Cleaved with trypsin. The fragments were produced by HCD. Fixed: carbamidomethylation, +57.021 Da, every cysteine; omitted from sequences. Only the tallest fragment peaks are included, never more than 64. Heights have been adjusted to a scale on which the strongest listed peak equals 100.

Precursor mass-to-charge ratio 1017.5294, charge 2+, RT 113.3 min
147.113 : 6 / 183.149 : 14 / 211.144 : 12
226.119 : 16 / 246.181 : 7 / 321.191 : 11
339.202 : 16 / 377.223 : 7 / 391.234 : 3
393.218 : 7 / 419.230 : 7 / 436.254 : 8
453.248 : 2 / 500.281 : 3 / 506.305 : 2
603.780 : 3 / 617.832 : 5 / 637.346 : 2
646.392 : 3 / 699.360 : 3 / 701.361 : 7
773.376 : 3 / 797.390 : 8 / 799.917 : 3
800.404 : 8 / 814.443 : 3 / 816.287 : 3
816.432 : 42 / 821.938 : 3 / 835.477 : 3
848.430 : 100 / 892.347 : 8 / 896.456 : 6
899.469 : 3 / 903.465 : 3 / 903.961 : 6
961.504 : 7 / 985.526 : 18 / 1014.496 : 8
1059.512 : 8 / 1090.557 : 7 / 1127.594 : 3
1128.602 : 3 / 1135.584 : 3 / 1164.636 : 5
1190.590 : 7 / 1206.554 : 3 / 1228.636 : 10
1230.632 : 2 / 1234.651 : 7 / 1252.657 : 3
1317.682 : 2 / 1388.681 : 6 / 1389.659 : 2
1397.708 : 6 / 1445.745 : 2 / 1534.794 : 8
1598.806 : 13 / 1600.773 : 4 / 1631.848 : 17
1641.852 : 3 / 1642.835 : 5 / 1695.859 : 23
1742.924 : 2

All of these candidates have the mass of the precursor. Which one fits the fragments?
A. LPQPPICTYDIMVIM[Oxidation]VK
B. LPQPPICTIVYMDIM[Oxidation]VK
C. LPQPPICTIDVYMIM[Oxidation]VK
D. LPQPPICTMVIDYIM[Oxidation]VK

Option C: LPQPPICTIDVYMIM[Oxidation]VK. Compare the matched b and y ions: 16 for A, 17 for B, 23 for C and 16 for D.

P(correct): 0.90
Close rivals: LPQPPICTIDVYM[Oxidation]IMVK (confidence 0.05)
Fragment assignments for the first candidate: 147.113 y1, 183.149 a2, 211.144 b2, 226.119 internal PQ, 246.181 y2, 321.191 b3-H2O, 339.202 b3, 393.218 y3, 419.230 b4-NH3, 436.254 b4, 506.305 y4, 637.346 y5, 646.392 b6, 799.917 y13++, 800.404 y6, 816.432 y14-CH4SO++, 835.477 y7-CH4SO, 848.430 y14++, 899.469 y7, 903.465 y15-H2O++, 903.961 y15-NH3++, 985.526 prec-CH4SO++, 1014.496 y8, 1127.594 y9, 1128.602 y9 isotope, 1135.584 b10, 1164.636 y10-CH4SO, 1228.636 y10, 1234.651 b11, 1388.681 y11, 1397.708 b12, 1534.794 y13-CH4SO, 1598.806 y13, 1631.848 y14-CH4SO, 1641.852 b14, 1695.859 y14